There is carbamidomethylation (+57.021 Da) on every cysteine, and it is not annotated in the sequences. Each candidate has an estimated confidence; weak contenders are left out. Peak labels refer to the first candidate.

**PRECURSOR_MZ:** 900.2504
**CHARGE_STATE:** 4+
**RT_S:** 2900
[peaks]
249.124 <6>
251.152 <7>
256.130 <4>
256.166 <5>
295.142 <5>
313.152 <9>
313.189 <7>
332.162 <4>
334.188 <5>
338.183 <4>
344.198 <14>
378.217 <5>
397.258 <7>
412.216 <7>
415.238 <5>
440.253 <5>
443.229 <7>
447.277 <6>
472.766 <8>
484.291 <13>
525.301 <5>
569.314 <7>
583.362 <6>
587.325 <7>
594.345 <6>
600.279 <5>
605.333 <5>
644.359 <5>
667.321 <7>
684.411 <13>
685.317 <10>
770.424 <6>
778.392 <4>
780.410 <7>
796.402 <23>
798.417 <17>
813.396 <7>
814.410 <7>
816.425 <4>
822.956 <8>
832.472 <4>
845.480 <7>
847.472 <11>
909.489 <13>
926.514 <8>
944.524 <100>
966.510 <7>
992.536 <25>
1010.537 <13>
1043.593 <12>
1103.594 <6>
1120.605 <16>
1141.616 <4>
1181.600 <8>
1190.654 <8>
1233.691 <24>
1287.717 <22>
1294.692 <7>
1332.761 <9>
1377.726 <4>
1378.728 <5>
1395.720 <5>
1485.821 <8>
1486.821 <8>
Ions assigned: 944.52 y_8; 1287.72 y_11; 344.20 PFV internal; 684.41 y_6; 484.29 y_4; 1043.59 y_9; 847.47 y_7; 1486.82 y_13 isotope; 1485.82 y_13; 926.51 y_8-H2O; 1190.65 y_10; 472.77 y_8++; 397.26 y_3; 587.33 b_6-H2O; 251.15 HL internal; 443.23 PTPF internal; 594.35 PVHLF internal; 447.28 IPVH internal; 249.12 TF internal; 583.36 y_5; 256.17 b_3; 334.19 PVH internal; 605.33 b_6; 415.24 y_7-H2O++; 644.36 y_11++; 440.25 b_5-H2O; 338.18 SHL internal
Likeliest peptide: LAATTFISQGIPVHLFSDITPTPFVPYTVSHLK (0.90)
Mods: none | Precursor error: +12.3 ppm | Protein's organism: Cavia porcellus | Measured neutral mass: 3596.972 Da | Stretches of unproven order: L1-A3, T4-F6, I7-T20, P21-T22, H31-K33
Looks chimeric with: GVPGSAVLQFEVELLSR (2+), giving 845.48 y_7; 1120.61 y_9; 1233.69 y_10; 1332.76 y_11

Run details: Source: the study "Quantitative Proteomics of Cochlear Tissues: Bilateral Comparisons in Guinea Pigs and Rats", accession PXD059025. Species in the dataset: Rattus norvegicus and Cavia porcellus. Sample conditions: run type: fraction series; material: cochlea (whole tissue); health: healthy; extract: SDS-PAGE in-gel trypsin digest; fraction: gel slice 4. The digestion used trypsin. Spectra were acquired by HCD fragmentation; the instrument was Q Exactive.